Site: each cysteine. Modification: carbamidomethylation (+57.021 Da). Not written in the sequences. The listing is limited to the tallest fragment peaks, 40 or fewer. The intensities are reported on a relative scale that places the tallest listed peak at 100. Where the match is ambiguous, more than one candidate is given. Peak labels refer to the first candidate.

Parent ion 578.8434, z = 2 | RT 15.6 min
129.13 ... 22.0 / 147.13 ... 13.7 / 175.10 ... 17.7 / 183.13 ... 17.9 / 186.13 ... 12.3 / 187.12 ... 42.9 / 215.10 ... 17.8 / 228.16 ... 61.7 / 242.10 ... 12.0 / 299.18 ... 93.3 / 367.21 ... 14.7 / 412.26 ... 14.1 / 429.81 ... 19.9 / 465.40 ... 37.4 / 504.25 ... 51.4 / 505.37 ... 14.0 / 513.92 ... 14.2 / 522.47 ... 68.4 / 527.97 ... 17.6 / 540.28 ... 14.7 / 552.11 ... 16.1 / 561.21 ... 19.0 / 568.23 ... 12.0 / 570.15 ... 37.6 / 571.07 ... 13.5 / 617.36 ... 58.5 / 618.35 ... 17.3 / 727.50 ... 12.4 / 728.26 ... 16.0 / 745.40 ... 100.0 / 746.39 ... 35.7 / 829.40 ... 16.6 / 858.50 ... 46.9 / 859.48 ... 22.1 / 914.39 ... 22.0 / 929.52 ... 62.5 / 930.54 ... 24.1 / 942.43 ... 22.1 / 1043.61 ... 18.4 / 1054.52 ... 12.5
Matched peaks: 175.10: y1 | 228.16: b2 | 299.18: b3 | 412.26: b4 | 429.81: y7 2+ | 465.40: y8 2+ | 504.25: y4 | 505.37: y4 M+1 | 522.47: y9 2+ | 540.28: b5 | 570.15: prec-H2O 2+ | 617.36: y5 | 618.35: y5 M+1 | 727.50: y6-H2O | 745.40: y6 | 746.39: y6 M+1 | 858.50: y7 | 859.48: y7 M+1 | 929.52: y8 | 930.54: y8 M+1 | 1043.61: y9
Top candidate: INALQISNKR
Conf.: 99%
Modifications: none | Monoisotopic mass: 1155.6724 Da | Explained intensity: 71% | Cleavages seen: 7 of 9 | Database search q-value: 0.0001 | Source protein: Nebulin (NEB, P20929) | Organism: Homo sapiens | Order taken from the database: S7-K9

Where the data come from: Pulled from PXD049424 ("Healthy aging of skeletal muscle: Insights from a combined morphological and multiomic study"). Biological source: Homo sapiens. Sample details: material: skeletal muscle biopsy; clinical group: healthy (no neuromuscular disorder); extract: whole tissue protein lysate, tryptic digest. Digestion enzyme: trypsin. Which instrument and fragmentation? Orbitrap Fusion Lumos and HCD. The fragment scans are low resolution (about ±0.5 m/z).